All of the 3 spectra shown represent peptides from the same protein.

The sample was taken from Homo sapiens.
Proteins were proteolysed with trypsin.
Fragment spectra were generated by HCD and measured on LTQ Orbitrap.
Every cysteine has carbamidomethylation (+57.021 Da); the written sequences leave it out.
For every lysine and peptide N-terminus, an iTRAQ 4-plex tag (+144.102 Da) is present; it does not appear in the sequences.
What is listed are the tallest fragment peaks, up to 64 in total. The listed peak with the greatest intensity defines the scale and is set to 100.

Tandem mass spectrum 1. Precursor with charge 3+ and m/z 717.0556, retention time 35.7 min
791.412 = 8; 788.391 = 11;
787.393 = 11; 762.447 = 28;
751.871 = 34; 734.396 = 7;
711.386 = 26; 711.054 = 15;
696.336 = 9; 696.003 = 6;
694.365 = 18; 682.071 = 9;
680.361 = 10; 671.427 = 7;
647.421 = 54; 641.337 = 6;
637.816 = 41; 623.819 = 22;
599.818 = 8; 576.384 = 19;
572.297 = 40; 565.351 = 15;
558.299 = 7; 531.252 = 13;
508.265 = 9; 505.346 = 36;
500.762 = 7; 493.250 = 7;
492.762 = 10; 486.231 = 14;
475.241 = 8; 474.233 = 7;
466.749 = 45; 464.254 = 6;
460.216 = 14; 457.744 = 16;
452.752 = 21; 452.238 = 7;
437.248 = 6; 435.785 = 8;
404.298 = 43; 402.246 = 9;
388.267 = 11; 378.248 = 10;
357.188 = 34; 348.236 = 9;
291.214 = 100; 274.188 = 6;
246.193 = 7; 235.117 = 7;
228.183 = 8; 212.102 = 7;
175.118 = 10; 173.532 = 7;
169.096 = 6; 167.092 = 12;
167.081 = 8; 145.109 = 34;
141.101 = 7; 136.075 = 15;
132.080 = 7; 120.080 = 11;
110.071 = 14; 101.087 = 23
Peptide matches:
* PDESSKPNMIDAATLK	very high
Interpreted peaks: 291.214 y(1), 647.421 y(5), 466.749 b(6)²⁺, 404.298 y(2), 637.816 b(9)²⁺, 572.297 b(8)²⁺, 505.346 y(3), 357.188 b(2), 751.871 b(11)²⁺, 145.109 whole tag, 762.447 y(6), 711.386 precursor-NH3³⁺, 576.384 y(4), 694.365 b(10)²⁺, 457.744 b(6)-H2O²⁺, 711.054 precursor-H2O³⁺, 486.231 b(3), 787.393 b(12)²⁺, 212.102 internal PN, 274.188 y(1)-NH3

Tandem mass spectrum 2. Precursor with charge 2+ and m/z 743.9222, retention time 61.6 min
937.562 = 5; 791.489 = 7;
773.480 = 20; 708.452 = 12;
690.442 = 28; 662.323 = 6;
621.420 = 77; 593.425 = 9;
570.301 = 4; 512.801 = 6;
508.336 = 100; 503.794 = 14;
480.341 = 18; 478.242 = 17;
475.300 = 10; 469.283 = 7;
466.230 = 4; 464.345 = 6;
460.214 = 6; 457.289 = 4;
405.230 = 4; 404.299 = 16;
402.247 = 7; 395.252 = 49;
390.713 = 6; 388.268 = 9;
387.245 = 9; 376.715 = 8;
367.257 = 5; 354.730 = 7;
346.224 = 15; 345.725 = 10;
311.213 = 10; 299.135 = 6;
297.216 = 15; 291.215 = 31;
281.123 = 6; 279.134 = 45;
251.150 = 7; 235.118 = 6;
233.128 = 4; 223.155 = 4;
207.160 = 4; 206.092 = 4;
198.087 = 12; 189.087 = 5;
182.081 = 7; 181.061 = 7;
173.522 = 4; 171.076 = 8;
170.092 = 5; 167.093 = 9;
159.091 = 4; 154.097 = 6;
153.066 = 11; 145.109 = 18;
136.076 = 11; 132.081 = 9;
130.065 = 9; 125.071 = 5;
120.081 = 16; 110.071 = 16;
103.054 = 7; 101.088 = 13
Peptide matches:
* IHLISTQSAIPY	very high
Interpreted peaks: 508.336 b(3), 621.420 b(4), 395.252 b(2), 279.134 y(2), 690.442 b(5)-H2O, 480.341 a(3), 145.109 whole tag, 110.071 H immonium, 503.794 b(8)-H2O²⁺, 708.452 b(5), 136.076 Y immonium, 593.425 a(4), 171.076 internal ST-H2O, 251.150 internal HL, 791.489 b(6)-H2O, 469.283 b(7)²⁺, 182.081 y(1), 512.801 b(8)²⁺, 367.257 a(2), 937.562 b(7), 189.087 internal ST, 223.155 internal HL-CO

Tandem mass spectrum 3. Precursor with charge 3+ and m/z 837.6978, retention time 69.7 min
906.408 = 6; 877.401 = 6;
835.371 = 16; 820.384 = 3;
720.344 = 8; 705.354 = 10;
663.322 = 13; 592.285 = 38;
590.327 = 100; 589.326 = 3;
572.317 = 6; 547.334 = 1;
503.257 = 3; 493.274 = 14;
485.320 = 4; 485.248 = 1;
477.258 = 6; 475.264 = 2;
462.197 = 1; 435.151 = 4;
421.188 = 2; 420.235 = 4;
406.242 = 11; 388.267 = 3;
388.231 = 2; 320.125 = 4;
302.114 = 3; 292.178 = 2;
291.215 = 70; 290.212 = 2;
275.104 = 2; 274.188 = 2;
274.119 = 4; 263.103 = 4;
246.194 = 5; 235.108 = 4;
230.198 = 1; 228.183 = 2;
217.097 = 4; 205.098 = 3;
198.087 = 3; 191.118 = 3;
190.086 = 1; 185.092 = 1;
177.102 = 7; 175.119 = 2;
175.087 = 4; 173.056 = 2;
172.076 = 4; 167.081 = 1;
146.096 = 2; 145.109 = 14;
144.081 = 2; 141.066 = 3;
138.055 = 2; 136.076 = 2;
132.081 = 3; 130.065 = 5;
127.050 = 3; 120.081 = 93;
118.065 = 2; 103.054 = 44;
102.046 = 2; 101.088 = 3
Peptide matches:
* FAGGDAGDAFDGFDFGDDPSDK	very high
Interpreted peaks: 590.327 y(4), 120.081 F immonium, 291.215 y(1), 592.285 b(5), 835.371 b(8), 493.274 y(3), 145.109 whole tag, 663.322 b(6), 406.242 y(2), 705.354 y(5), 720.344 b(7), 177.102 internal GF-CO, 572.317 y(4)-H2O, 906.408 b(9), 877.401 y(7), 477.258 b(4), 235.108 internal FD-CO, 263.103 internal FD, 320.125 internal FDG, 435.151 internal DGFD, 420.235 b(3), 205.098 internal GF, 820.384 y(6), 292.178 b(1), 475.264 y(3)-H2O, 173.056 internal GD, 388.231 y(2)-H2O, 274.188 y(1)-NH3, 185.092 internal PS, 167.081 internal PS-H2O

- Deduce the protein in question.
  Fibrinogen gamma chain (FGG, P02679).

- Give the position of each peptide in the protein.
  PDESSKPNMIDAATLK (96-111), IHLISTQSAIPY (259-270), FAGGDAGDAFDGFDFGDDPSDK (307-328).

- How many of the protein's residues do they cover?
  50/453 residues (11%).